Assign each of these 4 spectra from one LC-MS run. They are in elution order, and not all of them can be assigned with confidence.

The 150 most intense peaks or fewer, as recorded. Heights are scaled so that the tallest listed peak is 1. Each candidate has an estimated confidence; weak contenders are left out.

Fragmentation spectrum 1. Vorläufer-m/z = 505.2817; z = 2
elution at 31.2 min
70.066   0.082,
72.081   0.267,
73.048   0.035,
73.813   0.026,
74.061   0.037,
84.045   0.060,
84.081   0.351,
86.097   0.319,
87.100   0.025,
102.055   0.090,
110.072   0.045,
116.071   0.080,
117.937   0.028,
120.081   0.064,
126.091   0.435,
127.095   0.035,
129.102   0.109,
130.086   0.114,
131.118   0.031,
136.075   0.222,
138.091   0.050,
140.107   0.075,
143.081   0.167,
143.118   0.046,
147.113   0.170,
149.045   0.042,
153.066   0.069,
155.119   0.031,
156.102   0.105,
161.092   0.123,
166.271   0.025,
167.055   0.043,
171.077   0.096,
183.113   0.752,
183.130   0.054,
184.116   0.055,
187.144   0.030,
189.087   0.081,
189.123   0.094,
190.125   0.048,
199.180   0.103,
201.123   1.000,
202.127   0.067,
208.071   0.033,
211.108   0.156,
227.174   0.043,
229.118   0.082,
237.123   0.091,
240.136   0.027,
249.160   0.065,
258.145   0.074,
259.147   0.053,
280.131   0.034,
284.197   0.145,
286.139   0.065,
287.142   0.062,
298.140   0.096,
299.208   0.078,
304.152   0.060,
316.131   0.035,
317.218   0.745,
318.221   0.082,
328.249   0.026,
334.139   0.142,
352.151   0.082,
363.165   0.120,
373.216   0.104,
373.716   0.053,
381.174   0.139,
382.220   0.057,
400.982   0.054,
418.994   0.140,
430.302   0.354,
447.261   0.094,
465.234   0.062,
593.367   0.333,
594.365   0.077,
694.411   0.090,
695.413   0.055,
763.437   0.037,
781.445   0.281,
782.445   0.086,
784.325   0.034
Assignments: {"147.113": "y1 +K", "317.218": "y2 +K(ac)", "430.302": "y3 +I", "593.367": "y4 +Y", "694.411": "y5 +T", "781.445": "y6 +S", "229.118": "b2 +EV", "129.102": "y1-H2O", "130.086": "y1-NH3", "299.208": "y2-H2O", "763.437": "y6-H2O", "382.220": "y6-H2O++", "211.108": "b2-H2O", "298.140": "b3-H2O", "102.055": "a1", "201.123": "a2", "161.092": "int. ST-CO", "171.077": "int. ST-H2O", "189.087": "int. ST", "284.197": "int. IK(ac)", "334.139": "int. STY-H2O", "352.151": "int. STY", "447.261": "int. YIK(ac)", "465.234": "int. STYI", "72.081": "immonium V", "74.061": "immonium T", "84.045": "immonium E-H2O", "84.081": "immonium K-NH3", "86.097": "immonium L/I", "126.091": "immonium K(ac)-NH3", "136.075": "immonium Y", "143.118": "immonium K(ac)", "87.100": "immonium L/I M+1", "127.095": "immonium K(ac)-NH3 M+1", "202.127": "a2 M+1", "318.221": "y2 M+1", "594.365": "y4 M+1", "695.413": "y5 M+1", "782.445": "y6 M+1"}
Proposed peptide: EVSTYIK(ac)K
Certainty: 99%
Could also be: nothing close

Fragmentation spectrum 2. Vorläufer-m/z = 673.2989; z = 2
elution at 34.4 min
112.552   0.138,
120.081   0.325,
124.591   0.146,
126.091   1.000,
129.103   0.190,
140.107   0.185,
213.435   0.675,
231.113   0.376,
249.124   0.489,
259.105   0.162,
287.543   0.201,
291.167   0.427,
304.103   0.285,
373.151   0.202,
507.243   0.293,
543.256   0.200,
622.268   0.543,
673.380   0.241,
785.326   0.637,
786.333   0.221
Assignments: {"291.167": "y3 +GSK", "507.243": "y5 +TD", "622.268": "y6 +D", "785.326": "y7 +Y", "129.103": "y1-H2O", "259.105": "b2-H2O", "373.151": "b3-H2O", "543.256": "b4-H2O", "249.124": "a2", "120.081": "immonium F", "126.091": "immonium K(ac)-NH3", "786.333": "y7 M+1"}
Proposed peptide: EFNK(ac)YDTDGSK
Certainty: 90%
Could also be: nothing close

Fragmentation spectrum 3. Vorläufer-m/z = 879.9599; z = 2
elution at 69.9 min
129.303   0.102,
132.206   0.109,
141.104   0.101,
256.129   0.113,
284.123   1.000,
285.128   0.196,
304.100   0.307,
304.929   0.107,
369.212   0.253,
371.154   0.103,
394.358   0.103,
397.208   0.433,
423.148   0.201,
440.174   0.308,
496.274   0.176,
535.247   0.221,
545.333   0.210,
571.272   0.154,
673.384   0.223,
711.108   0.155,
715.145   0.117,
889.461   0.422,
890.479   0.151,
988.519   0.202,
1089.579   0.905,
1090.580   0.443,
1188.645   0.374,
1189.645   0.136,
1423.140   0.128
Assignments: {"545.333": "y4", "673.384": "y5 +Q", "889.461": "y7 +TD", "988.519": "y8 +V", "1089.579": "y9 +T", "1188.645": "y10 +V", "571.272": "b6", "440.174": "b5-H2O", "256.129": "int. SPA", "284.123": "int. PAD", "371.154": "int. SPAD", "397.208": "int. PADL", "496.274": "int. PADLV", "285.128": "int. PAD M+1", "1090.580": "y9 M+1", "1189.645": "y10 M+1"}
Proposed peptide: SSPADLVTVTDQK(ac)VEK
Certainty: 80%
Could also be: SSPADLVTVTDQKVEK(ac) (confidence 5%)
Positional isomers that this scan does not fully resolve.

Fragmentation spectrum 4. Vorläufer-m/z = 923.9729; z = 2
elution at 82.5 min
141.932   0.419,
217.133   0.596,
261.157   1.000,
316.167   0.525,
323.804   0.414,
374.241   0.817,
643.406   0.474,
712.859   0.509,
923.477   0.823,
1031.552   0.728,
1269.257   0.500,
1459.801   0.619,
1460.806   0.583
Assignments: {"261.157": "y2 +NK", "374.241": "y3 +I", "1031.552": "y8", "1459.801": "y12", "316.167": "int. PFA", "1460.806": "y12 M+1"}
Proposed peptide: QDGSPFAIEQMK(ac)VINK
Certainty: 90%
Could also be: nothing close

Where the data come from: The sample comes from Mus musculus. The study follows how protein lysine acetylation changes during differentiation of mouse 3T3-L1 preadipocytes into mature adipocytes. Cells were sampled at the start of differentiation (day 0), an intermediate stage (day 5) and a terminal stage (day 10) in triplicate, and acetylated peptides were enriched and quantified label-free. Sample conditions: strain: 3T3-L1; material: differentiating adipocyte cells; extract: acetyl-lysine peptide immunoaffinity enrichment. enzyme=trypsin. Instrument of acquisition: Q Exactive HF.